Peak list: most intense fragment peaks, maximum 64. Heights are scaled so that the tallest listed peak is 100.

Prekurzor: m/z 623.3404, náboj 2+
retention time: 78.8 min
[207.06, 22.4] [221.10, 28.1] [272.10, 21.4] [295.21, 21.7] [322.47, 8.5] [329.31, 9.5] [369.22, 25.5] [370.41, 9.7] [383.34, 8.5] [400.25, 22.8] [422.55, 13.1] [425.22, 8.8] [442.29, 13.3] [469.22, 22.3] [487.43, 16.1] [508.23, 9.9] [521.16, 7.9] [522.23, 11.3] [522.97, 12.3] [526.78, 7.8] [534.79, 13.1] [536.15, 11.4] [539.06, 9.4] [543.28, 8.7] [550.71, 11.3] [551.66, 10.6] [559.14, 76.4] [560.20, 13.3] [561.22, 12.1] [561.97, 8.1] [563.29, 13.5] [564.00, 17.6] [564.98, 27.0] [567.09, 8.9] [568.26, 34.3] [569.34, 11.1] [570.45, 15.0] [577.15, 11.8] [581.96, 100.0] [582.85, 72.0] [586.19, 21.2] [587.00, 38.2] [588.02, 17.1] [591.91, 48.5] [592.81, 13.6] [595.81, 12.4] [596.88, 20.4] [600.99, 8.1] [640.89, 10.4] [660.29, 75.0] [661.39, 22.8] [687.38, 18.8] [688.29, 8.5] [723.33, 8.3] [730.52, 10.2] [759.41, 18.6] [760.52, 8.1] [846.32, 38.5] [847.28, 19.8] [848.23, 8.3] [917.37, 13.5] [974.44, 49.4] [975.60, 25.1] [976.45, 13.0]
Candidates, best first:
- (cam)-LTGASVTPISSR | 65%
Marked peaks:
559.14  y5
660.29  y6
974.44  y10
846.32  y8
568.26  b6-H2O
975.60  y10 13C
400.25  b4
661.39  y6 13C
469.22  b5-H2O
272.10  b2
586.19  b6
847.28  y8 13C
687.38  b7
759.41  y7
917.37  y9
560.20  y5 13C
569.34  b6-H2O 13C
329.31  b3
688.29  b7 13C
760.52  y7 13C

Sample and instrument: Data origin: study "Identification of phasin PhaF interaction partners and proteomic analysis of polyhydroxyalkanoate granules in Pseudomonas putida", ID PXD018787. Organism(s): Pseudomonas putida KT2440. Experimental condition: strain: KT2440; material: soluble cell lysate, Ni-Sepharose eluate; treatment: His6-PhaF bait pull-down; medium: M63 nitrogen-limited minimal medium with 15 mM sodium octanoate; time: 24 hours; extract: Ni-Sepharose affinity elution. Proteolysis: trypsin. Measured on LTQ Orbitrap Velos (CID). Fragment masses are of low resolution, good to about 0.5 m/z.